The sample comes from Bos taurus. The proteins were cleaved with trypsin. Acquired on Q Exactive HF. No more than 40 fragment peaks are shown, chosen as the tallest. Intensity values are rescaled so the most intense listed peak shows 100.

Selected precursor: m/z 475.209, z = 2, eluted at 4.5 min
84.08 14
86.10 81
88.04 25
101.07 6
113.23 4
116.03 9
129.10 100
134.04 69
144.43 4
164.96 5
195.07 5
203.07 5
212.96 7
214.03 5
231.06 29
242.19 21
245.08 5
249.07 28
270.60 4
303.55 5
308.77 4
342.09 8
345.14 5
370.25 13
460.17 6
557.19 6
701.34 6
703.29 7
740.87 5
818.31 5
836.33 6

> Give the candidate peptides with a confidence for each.
LKQSEDDD
Estimated probability: 0.98

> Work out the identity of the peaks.
imm(L/I) 86.10, y1 134.04, y2-18 231.06, y2 249.07, imm(D) 88.04, b2 242.19, imm(K-17) 84.08, b3 370.25, y1-18 116.03, y7 836.33, internal QSED 460.17, imm(Q) 101.07, b6 701.34, y7-18 818.31, internal QSE 345.14, internal ED 245.08

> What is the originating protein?
ATPase inhibitor, mitochondrial (ATP5IF1, P01096), residues 102 to 109.

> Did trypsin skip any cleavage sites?
It contains 1, located after K2.